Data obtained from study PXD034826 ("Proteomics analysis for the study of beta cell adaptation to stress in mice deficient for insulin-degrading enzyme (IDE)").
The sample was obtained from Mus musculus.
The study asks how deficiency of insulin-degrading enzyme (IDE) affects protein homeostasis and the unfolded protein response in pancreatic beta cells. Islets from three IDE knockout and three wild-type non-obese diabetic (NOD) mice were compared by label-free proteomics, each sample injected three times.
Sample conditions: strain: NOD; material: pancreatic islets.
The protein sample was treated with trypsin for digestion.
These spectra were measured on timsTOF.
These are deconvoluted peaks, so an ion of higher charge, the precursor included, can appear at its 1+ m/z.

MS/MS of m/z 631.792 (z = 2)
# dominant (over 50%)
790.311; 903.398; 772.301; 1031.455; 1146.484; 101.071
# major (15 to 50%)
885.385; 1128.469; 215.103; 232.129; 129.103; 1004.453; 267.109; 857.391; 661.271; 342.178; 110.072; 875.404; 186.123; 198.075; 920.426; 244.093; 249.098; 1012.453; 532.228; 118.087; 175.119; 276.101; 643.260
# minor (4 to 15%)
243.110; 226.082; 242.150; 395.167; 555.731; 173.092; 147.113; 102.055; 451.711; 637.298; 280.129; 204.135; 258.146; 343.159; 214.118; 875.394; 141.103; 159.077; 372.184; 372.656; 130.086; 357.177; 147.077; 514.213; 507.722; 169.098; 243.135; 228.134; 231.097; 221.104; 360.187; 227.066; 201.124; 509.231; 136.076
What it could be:
* EHQHEEIQNV (confidence 0.99)
Molecular formula: C52H79N17O20 | Share of listed intensity explained: 63% | Bonds covered: 8 of 9 | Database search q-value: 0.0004 | Protein match: Atlastin-3 (Atl3, Q91YH5) | Location: 240-249 | Termini: one end was not made by the enzyme
Assignments:
- imm Q, 101.071
- a1, 102.055
- imm H, 110.072
- y1, 118.087
- y2-H2O, 214.118
- y2-NH3, 215.103
- y2, 232.129
- int IQ, 242.150
- int QN, 243.110
- int EI, 243.135
- b2-H2O, 249.098
- b2, 267.109
- y3-H2O, 342.178
- y3-NH3, 343.159
- y3, 360.187
- b3, 395.167
- b8-NH3++, 507.722
- b4-H2O, 514.213
- b4, 532.228
- b5-H2O, 643.260
- b5, 661.271
- b6-H2O, 772.301
- b6, 790.311
- a7, 875.404
- b7-H2O, 885.385
- b7, 903.398
- b8, 1031.455
- b9-NH3, 1128.469